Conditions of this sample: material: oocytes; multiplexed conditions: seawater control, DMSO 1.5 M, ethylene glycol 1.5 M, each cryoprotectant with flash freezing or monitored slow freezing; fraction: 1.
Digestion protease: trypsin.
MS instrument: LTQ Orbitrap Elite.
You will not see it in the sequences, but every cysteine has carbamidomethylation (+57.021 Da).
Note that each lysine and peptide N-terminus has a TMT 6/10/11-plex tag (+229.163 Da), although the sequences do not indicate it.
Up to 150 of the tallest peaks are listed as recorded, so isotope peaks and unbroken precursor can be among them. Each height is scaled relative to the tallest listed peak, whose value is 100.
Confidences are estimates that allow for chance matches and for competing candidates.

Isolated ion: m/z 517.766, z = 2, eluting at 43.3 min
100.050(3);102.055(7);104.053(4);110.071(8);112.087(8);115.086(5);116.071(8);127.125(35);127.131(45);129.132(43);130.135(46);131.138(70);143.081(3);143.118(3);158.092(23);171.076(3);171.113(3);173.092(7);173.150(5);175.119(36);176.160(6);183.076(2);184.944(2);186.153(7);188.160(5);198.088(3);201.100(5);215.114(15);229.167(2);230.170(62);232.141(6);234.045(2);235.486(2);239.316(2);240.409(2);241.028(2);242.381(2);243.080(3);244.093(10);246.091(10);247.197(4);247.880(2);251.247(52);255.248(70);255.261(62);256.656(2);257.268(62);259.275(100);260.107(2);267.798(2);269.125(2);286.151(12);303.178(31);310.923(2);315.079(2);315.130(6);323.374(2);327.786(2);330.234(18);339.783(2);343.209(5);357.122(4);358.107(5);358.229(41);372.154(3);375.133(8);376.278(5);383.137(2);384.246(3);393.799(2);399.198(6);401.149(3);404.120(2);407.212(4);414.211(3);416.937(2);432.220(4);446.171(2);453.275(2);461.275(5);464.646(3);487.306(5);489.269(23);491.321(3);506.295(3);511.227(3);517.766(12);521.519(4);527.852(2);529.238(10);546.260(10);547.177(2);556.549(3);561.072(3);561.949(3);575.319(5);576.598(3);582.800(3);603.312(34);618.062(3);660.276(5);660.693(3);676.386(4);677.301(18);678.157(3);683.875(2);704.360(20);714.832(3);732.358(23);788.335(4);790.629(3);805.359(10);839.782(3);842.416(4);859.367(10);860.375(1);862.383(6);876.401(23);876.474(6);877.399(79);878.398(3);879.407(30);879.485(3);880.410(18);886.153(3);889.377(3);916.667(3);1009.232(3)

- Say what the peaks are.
  y1 = 175.119, y2 = 232.141, y3 = 303.178, y4 = 432.220, y5 = 546.260, y6 = 677.301, b1 = 358.229, b2 = 489.269, b3 = 603.312, b4 = 732.358, y1-NH3 = 158.092, y2-NH3 = 215.114, y3-NH3 = 286.151, y4-H2O = 414.211, y5-NH3 = 529.238, y6-NH3 = 660.276, a1 = 330.234, a2 = 461.275, a3 = 575.319, a4 = 704.360, prec(2+) = 517.766, int(NEA) = 315.130, int(MNE-H2O) = 357.122, int(NEAG) = 372.154, int(MNE) = 375.133, int(MNEA) = 446.171, imm(E) = 102.055, imm(M) = 104.053, imm(R-NH3) = 112.087, cleaved tag = 230.170, reporter = 127.125, reporter = 127.131, reporter = 129.132, reporter = 130.135, reporter = 131.138

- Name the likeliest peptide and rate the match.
  - QMNEAGR (confidence 99%)